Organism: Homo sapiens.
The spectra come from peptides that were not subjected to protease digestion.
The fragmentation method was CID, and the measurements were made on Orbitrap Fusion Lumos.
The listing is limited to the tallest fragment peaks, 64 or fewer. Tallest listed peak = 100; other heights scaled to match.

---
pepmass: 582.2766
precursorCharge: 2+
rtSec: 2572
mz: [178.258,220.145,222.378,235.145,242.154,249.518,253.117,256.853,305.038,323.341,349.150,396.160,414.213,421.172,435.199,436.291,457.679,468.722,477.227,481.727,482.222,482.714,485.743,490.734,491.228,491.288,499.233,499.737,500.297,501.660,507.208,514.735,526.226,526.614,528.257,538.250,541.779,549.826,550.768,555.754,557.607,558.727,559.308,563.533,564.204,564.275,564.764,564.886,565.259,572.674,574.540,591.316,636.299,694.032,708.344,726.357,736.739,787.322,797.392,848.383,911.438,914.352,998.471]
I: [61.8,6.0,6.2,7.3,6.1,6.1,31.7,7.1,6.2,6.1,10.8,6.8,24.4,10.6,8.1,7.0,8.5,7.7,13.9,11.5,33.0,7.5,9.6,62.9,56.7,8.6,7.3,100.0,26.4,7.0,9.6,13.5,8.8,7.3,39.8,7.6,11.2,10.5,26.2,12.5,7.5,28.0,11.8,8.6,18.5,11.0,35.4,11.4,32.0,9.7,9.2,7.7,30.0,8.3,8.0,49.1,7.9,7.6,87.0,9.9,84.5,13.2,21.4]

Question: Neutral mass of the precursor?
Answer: Taking the proton mass 1.00728 off the m/z and then multiplying by 2 gives 1162.539 Da.

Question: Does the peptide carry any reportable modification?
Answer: None.

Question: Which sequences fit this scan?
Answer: IYHNPTANSF
ID confidence: 0.99

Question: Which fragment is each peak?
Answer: 253.117 [y2]; 349.150 [y3-H2O]; 414.213 [b3]; 421.172 [y4-NH3]; 435.199 [y8-H2O^2]; 490.734 [b9-H2O^2]; 491.228 [b9-NH3^2]; 499.737 [b9^2]; 528.257 [b4]; 636.299 [y6]; 708.344 [b6-H2O]; 726.357 [b6]; 797.392 [b7]; 911.438 [b8]; 998.471 [b9]

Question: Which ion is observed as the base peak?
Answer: The ion b9^2 accounts for m/z 499.737: the first 9 residues (IYHNPTANS), charge 2+.